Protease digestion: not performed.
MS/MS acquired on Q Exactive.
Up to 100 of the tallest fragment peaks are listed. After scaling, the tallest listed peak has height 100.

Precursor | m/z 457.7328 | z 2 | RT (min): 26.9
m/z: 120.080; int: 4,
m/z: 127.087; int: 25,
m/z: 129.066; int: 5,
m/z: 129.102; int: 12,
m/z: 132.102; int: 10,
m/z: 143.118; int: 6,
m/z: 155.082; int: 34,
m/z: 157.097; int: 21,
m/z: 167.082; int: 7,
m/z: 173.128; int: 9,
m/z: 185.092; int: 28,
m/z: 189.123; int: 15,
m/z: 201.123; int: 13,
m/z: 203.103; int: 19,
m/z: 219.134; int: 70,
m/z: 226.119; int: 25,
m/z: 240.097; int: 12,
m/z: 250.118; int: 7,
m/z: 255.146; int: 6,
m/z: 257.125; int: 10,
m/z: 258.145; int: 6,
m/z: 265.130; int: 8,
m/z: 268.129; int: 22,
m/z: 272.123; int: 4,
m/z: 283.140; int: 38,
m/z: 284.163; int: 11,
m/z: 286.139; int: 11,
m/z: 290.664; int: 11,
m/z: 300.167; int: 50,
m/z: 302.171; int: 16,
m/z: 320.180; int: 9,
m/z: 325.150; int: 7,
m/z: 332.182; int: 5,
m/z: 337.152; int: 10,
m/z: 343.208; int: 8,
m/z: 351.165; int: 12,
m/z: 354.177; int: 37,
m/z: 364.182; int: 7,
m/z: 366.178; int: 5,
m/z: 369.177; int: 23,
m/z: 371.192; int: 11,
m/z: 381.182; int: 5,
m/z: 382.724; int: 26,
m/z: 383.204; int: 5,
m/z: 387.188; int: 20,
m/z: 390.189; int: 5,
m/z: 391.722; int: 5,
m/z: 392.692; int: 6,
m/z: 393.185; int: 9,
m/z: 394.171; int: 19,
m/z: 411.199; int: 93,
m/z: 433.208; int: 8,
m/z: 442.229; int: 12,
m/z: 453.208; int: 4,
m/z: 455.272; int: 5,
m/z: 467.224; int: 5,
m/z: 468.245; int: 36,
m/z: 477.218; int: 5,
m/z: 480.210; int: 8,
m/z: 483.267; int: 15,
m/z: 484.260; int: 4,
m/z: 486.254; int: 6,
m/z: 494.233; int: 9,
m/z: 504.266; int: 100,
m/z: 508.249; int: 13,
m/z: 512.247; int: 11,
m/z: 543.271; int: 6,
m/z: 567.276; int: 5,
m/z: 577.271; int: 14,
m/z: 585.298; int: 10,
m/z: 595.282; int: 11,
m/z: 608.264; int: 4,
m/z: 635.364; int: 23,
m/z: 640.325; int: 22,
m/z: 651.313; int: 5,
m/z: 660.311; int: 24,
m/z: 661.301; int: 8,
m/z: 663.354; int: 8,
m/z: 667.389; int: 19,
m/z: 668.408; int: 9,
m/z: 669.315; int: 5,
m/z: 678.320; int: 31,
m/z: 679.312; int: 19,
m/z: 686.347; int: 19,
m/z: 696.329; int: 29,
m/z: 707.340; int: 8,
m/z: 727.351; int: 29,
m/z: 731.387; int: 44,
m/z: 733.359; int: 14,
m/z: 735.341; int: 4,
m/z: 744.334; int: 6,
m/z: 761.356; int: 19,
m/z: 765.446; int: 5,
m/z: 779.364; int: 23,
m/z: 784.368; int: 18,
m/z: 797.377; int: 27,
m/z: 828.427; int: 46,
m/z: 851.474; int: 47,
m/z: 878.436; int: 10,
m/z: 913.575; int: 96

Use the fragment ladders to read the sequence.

Neutral precursor mass: 913.451 Da, from m/z 457.7328 at charge 2+.

y ladder from the C-terminus, baseline water + proton = 19.018:
y2 219.134: +200.116 = tentatively L/I + S, or T + V, order unknown
y3 320.180: +101.046 = T
y5 504.266: +184.086 = tentatively P + S, order unknown
Gap between the last y ion and the whole peptide (MH+): 410.19 = a gap that this step does not resolve

b-ion series, N-terminus onward, starting at 1.007 (a proton):
b2 155.082: +154.075 = tentatively G + P, order unknown
b3 283.140: +128.058 = Q
b4 411.199: +128.059 = Q
b5 508.249: +97.050 = P
b6 595.282: +87.033 = S
b7 696.329: +101.047 = T
b8 797.377: +101.048 = T
Step from the last b ion to MH+ less water: 99.07 = V

That gives <gap 154.075>QQPSTTV; these steps do not settle the rest.

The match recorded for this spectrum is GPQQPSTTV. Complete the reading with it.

Gap 154.075 -> GP (154.074)
Peptide mass: 913.451 Da (calculated).

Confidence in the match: very high
Labelled peaks:
- a2, 127.087
- b2, 155.082
- y2-H2O, 201.123
- y2, 219.134
- a3, 255.146
- b3-H2O, 265.130
- PST-H2O internal, 268.129
- b3, 283.140
- PST internal, 286.139
- y3-H2O, 302.171
- y3, 320.180
- PQQ internal, 354.177
- a4, 383.204
- PSTT internal, 387.188
- b4-H2O, 393.185
- b4-NH3, 394.171
- b4, 411.199
- y5-H2O, 486.254
- y5, 504.266
- b5, 508.249
- b6-H2O, 577.271
- b6, 595.282
- b7-H2O, 678.320
- b7, 696.329
- b8-H2O, 779.364
- b8, 797.377
Further peaks fit a co-eluting peptide: SPARAPM(ox)GL (2+), giving y1 132.102, b2 185.092, y2 189.123, y4 433.208, b5 483.267, b7 727.351, y7 731.387